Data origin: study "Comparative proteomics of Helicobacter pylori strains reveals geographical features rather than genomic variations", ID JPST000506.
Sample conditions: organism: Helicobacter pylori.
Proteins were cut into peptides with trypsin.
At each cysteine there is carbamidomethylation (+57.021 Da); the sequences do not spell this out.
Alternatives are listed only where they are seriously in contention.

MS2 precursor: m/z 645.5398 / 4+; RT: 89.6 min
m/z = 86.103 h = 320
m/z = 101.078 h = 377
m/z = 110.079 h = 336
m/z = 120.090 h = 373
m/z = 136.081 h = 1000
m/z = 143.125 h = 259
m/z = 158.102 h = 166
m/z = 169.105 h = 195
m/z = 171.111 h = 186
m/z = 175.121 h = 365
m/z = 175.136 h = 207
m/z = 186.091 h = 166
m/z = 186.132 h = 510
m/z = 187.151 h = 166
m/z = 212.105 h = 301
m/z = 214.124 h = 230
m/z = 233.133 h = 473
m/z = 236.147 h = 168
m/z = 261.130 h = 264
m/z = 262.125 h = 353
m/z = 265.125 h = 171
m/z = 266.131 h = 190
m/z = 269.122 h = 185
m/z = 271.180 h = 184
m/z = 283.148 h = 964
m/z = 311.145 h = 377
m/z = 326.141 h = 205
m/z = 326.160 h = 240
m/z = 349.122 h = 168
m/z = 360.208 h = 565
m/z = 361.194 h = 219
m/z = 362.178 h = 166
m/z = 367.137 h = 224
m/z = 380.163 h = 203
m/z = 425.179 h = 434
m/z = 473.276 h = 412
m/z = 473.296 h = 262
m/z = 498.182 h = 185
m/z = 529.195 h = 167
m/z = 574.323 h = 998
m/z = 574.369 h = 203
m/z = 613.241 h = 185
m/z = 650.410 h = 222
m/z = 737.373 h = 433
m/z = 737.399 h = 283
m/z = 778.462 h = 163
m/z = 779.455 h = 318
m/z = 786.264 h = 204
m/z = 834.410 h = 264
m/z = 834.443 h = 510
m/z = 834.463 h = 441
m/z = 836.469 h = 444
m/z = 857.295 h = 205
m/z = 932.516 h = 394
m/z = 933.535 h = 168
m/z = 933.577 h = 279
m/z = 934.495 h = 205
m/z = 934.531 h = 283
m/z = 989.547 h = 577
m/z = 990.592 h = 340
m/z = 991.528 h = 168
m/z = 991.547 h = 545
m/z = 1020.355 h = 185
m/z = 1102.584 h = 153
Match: YFNVAGACMHNDYTTPYTLGQR [high]
PTMs: only the fixed ones
Formula: C113H163N31O35S2
Mass error: -2.6 ppm
Intensity explained: 33%
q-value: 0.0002
Observed mass: 2578.130 Da
Residues whose order the peaks leave open: Y1-F2, V4-T15, G20-Q21
Annotation: 136.081: a1; 574.323: y5; 283.148: a2; 360.208: y3; 834.443: y7; 425.179: b3; 473.276: y4; 311.145: b2; 175.121: y1; 737.399: y6; 367.137: int(HND); 361.194: int(FNV); 498.182: int(MHND)